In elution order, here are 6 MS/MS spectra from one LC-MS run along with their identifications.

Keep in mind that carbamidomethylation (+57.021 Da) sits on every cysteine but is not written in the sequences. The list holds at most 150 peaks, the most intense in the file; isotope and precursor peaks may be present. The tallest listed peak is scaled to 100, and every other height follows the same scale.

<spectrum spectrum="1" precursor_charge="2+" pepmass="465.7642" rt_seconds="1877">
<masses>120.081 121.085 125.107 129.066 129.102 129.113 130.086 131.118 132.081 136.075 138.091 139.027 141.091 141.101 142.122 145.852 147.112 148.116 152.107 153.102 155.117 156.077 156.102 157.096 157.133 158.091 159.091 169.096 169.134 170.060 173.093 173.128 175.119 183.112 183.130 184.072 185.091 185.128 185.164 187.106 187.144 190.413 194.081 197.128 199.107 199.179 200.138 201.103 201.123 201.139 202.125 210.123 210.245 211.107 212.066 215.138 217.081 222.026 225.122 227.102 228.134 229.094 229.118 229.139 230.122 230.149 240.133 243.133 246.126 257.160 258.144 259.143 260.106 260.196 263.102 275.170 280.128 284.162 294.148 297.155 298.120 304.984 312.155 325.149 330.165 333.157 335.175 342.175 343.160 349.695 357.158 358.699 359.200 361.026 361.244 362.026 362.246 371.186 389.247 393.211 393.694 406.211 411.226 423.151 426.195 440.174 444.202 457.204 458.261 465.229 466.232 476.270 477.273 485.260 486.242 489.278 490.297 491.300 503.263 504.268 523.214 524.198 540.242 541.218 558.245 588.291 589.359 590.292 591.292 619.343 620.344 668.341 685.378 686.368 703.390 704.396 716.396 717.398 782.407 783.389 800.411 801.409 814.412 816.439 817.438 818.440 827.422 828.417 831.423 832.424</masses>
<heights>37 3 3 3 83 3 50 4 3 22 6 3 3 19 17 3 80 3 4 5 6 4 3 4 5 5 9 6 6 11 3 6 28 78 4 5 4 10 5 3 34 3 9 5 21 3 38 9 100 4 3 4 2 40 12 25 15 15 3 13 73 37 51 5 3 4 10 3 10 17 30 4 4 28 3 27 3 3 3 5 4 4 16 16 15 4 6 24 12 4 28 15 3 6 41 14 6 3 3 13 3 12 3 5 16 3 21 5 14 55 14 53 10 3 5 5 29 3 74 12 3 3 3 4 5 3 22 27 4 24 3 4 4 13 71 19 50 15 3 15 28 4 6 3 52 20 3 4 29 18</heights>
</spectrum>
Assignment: LNNIDTLK (99%)
Chemical formula: C40H71N11O14 | Share of listed intensity explained: 37% | Species: Mus musculus
Labelled peaks: 129.102: y1-H2O, 147.112: y1, 228.134: b2, 703.390: y6, 476.270: y4, 817.438: y7, 130.086: y1-NH3, 361.244: y3, 211.107: b2-NH3, 200.138: a2, 800.411: y7-NH3, 260.196: y2, 342.175: b3, 589.359: y5, 818.440: y7 isotope, 704.396: y6 isotope, 312.155: internal IDT-H2O, 325.149: b3-NH3, 330.165: internal IDT, 458.261: y4-H2O, 686.368: y6-NH3, 343.160: internal NID, 477.273: y4 isotope, 362.246: y3 isotope, 229.139: b2 isotope, 457.204: internal NNID, 210.123: b2-H2O, 801.409: y7-NH3 isotope, 148.116: y1 isotope

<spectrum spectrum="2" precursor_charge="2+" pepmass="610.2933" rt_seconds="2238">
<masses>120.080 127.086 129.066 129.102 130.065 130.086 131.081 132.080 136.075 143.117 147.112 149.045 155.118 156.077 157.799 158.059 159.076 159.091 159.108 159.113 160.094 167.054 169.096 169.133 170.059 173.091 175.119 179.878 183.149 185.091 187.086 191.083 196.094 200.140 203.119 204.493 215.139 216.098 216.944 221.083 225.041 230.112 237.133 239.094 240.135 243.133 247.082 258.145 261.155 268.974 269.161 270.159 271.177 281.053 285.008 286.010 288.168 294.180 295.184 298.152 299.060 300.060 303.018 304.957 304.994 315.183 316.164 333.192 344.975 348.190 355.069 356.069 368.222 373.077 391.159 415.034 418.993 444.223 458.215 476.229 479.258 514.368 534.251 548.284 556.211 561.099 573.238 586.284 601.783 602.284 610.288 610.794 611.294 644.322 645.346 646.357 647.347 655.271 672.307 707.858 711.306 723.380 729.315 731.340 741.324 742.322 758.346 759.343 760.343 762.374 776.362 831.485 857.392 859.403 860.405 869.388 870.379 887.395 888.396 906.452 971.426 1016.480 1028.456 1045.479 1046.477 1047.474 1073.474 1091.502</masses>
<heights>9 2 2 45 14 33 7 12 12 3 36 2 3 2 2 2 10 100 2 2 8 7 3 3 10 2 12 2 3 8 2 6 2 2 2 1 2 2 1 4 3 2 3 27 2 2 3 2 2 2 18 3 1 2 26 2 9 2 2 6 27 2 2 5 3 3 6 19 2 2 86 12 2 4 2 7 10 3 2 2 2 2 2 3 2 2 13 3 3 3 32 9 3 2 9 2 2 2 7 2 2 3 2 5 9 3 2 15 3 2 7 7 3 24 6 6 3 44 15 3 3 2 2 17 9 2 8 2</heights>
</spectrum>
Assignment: WDRDVSQWK (99%)
Chemical formula: C55H78N16O16 | Share of listed intensity explained: 46% | Species: Mus musculus
Labelled peaks: 159.091: Imm-W, 129.102: y1-H2O, 887.395: b7, 147.112: y1, 130.086: y1-NH3, 859.403: a7, 333.192: y2, 1045.479: a8, 888.396: b7 isotope, 759.343: b6, 573.238: b4, 741.324: b6-H2O, 1046.477: a8 isotope, 160.094: Imm-W isotope, 1073.474: b8, 672.307: b5, 860.405: a7 isotope, 316.164: y2-NH3, 869.388: b7-H2O, 731.340: a6, 548.284: y4, 444.223: y3-NH3, 742.322: b6-H2O isotope, 602.284: precursor-NH3(2+) isotope, 601.783: precursor-NH3(2+), 760.343: b6 isotope, 870.379: b7-NH3, 315.183: y2-H2O, 655.271: b5-NH3, 647.347: y5, 556.211: b4-NH3, 762.374: y6, 1016.480: y8-NH3, 458.215: b3, 1047.474: a8 2nd isotope

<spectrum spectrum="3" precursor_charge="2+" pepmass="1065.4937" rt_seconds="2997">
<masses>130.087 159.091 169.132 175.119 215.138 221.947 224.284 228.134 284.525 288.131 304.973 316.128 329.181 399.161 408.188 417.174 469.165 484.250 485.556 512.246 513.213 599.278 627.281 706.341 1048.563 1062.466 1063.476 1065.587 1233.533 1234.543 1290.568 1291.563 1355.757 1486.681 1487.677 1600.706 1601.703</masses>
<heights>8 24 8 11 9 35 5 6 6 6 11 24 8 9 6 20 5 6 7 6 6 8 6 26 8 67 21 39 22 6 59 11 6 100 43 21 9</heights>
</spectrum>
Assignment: WETLNPVGGNPGSDSASQASR (90%)
Chemical formula: C88H136N28O34 | Share of listed intensity explained: 76% | Species: Mus musculus
Labelled peaks: 1486.681: y16, 1062.466: y11, 1290.568: y14, 1487.677: y16 isotope, 706.341: y7, 316.128: b2, 159.091: Imm-W, 1233.533: y13, 1063.476: y11 isotope, 1600.706: y17, 417.174: b3, 1291.563: y14 isotope, 175.119: y1, 1601.703: y17 isotope, 215.138: internal TL, 399.161: b3-H2O, 329.181: internal TLN, 627.281: b5-NH3, 512.246: b4-H2O, 228.134: internal LN, 1234.543: y13 isotope, 288.131: a2

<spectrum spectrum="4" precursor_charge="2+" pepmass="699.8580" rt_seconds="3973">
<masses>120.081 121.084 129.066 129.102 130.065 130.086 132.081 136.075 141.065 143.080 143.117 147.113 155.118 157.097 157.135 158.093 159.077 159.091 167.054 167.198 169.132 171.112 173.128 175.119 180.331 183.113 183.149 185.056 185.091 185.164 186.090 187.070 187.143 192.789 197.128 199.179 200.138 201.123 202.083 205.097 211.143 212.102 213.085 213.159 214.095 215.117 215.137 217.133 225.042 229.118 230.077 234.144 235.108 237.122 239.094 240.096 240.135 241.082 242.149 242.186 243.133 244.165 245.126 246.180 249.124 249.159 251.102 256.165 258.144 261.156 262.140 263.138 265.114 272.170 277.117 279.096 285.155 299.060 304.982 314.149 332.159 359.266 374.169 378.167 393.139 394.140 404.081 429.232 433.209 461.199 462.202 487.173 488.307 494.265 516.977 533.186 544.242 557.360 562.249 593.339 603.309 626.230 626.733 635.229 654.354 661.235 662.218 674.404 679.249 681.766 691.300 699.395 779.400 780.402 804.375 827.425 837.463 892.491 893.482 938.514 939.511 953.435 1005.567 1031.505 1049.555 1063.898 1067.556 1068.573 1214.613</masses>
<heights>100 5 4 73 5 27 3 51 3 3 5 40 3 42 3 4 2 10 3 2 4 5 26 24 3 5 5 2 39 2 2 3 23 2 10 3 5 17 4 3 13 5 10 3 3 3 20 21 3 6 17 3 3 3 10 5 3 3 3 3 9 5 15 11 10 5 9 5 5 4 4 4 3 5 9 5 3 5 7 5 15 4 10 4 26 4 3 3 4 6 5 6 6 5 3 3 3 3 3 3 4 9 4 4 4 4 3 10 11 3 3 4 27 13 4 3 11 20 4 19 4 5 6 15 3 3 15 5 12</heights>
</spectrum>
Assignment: SPFETYSVELVK (99%)
Chemical formula: C65H99N13O21 | Share of listed intensity explained: 44% | Species: Mus musculus
Labelled peaks: 120.081: Imm-F, 129.102: y1-H2O, 136.075: Imm-Y, 157.097: a2, 147.113: y1, 185.091: b2, 130.086: y1-NH3, 938.514: y8, 332.159: b3, 1067.556: y9, 1214.613: y10, 246.180: y2, 837.463: y7, 674.404: y6, 374.169: internal PFE, 461.199: b4, 488.307: y4, 121.084: Imm-F isotope, 314.149: b3-H2O, 939.511: y8 isotope, 378.167: internal FET, 433.209: a4, 359.266: y3, 544.242: b5-H2O, 562.249: b5, 429.232: internal SVEL, 1049.555: y9-H2O

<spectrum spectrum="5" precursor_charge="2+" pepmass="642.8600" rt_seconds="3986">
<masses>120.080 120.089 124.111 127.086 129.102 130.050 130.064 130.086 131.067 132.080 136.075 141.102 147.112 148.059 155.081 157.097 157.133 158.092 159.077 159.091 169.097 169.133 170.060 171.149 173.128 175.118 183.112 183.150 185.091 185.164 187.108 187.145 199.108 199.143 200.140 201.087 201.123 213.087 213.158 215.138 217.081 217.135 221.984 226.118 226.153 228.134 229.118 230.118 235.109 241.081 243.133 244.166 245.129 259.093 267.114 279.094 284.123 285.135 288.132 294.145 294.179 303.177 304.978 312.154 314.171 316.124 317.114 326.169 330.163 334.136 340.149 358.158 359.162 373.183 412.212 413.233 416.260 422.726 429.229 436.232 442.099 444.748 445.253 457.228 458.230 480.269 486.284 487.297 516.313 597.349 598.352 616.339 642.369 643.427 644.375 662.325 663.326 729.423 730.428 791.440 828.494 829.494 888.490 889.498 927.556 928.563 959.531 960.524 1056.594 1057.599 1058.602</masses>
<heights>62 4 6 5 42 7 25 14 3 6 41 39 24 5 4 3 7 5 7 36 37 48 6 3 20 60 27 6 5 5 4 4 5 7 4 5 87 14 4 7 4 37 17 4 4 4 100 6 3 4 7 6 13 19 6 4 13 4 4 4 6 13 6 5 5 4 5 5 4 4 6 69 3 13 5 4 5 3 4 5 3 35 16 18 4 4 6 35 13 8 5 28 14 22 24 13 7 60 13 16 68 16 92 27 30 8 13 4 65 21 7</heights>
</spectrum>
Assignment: VEEVVLEAIGAR (99%)
Chemical formula: C56H97N15O19 | Share of listed intensity explained: 40% | Species: Mus musculus
Labelled peaks: 229.118: b2, 201.123: a2, 358.158: b3, 828.494: y8, 1056.594: y10, 175.118: y1, 729.423: y7, 487.297: y5, 927.556: y9, 616.339: y6, 1057.599: y10 isotope, 457.228: b4, 829.494: y8 isotope, 730.428: y7 isotope, 303.177: y3, 928.563: y9 isotope, 1058.602: y10 2nd isotope, 230.118: b2 isotope, 340.149: b3-H2O, 314.171: internal LEA, 158.092: y1-NH3, 416.260: y4, 330.163: a3, 458.230: b4 isotope, 359.162: b3 isotope

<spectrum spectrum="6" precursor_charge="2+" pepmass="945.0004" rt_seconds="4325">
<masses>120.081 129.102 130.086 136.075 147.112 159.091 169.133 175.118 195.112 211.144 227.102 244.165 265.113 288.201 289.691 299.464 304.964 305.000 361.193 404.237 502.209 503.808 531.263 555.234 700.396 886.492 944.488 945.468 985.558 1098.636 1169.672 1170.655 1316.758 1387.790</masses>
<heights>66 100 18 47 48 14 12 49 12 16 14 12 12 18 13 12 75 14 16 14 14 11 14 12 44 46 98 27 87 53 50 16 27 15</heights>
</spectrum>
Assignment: EDKEAFAIVSVPVSEIR (99%)
Chemical formula: C84H137N21O28 | Share of listed intensity explained: 44% | Species: Mus musculus
Labelled peaks: 985.558: y9, 120.081: Imm-F, 1098.636: y10, 1169.672: y11, 175.118: y1, 886.492: y8, 700.396: y6, 1316.758: y12, 288.201: y2, 1387.790: y13, 502.209: b4, 555.234: b5-H2O

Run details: The specimen is from Mus musculus. Recorded for this sample: material: male germ cells; fraction: fraction 2. The enzyme used for digestion was trypsin. The peptide ions were fragmented by HCD; the mass spectrometer was Q Exactive HF.